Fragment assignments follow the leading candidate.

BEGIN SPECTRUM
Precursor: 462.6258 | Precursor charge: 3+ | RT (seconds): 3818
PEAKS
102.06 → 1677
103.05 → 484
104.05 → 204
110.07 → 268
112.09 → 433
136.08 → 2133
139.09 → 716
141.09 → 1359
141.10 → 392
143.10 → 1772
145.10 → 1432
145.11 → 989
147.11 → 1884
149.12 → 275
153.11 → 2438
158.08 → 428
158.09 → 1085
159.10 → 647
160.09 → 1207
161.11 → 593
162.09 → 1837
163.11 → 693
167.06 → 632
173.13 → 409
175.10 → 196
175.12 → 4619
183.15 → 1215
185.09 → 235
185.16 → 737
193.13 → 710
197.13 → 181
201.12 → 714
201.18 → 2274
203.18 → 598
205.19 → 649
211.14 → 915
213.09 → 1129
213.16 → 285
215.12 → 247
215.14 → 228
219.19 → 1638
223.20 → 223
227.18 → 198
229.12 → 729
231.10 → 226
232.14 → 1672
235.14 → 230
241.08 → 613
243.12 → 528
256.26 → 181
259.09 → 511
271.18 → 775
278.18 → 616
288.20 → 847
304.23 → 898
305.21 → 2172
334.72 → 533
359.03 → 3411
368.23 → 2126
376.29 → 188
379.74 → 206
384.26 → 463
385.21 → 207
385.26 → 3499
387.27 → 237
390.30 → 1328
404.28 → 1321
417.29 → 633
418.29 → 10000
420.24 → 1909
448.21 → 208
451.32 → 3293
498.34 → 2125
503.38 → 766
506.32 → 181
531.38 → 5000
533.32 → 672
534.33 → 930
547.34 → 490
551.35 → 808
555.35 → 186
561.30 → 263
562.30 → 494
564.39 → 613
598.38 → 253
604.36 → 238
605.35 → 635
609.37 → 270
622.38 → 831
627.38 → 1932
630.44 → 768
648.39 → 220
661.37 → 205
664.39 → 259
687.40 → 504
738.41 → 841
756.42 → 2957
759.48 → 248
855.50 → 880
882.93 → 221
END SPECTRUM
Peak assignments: 175.12 [y1 +R] | 288.20 [y2 +L] | 385.26 [y3 +P] | 193.13 [y3²⁺] | 498.34 [y4 +L] | 627.38 [y5 +E] | 756.42 [y6 +E] | 855.50 [y7 +V] | 418.29 [b1 +[iTRAQ8plex]-L] | 531.38 [b2 +L] | 630.44 [b3 +V] | 759.48 [b4 +E] | 158.09 [y1-NH3] | 271.18 [y2-NH3] | 368.23 [y3-NH3] | 609.37 [y5-H2O] | 738.41 [y6-H2O] | 390.30 [a1] | 503.38 [a2] | 102.06 [Imm-E] | 112.09 [Imm-R-NH3] | 305.21 [intact tag]
Top hit: [iTRAQ8plex]-LLVEELPLR
Est. probability: 0.99
Elemental formula: C57[13C]7H112N15[15N]O17
Precursor error: -2.9 ppm
Bond coverage: 8 of 8
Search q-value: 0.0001
Neutral mass: 1384.856 Da

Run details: Organism of origin: Homo sapiens. Proteolysis: trypsin. Instrument for these spectra: Q Exactive.